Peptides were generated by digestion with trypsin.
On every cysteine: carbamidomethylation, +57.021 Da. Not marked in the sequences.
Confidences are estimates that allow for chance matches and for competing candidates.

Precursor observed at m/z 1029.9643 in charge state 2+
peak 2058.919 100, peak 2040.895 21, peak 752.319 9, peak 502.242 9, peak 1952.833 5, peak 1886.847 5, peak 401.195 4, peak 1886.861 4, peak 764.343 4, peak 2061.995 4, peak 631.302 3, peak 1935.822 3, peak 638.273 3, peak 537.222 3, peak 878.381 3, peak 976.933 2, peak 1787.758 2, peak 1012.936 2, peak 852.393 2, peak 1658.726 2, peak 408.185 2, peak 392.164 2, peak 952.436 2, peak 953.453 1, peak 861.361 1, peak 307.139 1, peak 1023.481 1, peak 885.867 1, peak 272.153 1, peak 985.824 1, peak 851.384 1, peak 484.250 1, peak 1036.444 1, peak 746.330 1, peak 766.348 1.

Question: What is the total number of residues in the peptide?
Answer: The peptide is 19 residues long.

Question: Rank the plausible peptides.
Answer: TAVETFDNGTATVNTETCK
Estimated confidence: 0.99

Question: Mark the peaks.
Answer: 272.153 [b3]; 307.139 [y2]; 401.195 [b4]; 408.185 [y3]; 502.242 [b5]; 537.222 [y4]; 631.302 [b6-H2O]; 638.273 [y5]; 746.330 [b7-H2O]; 752.319 [y6]; 764.343 [b7]; 851.384 [y7]; 861.361 [b8-NH3]; 878.381 [b8]; 885.867 [y16-NH3²⁺]; 952.436 [y8]; 1023.481 [y9]; 1036.444 [b10]; 1658.726 [y15]; 1787.758 [y16]; 1886.847 [y17]; 2058.919 [prec]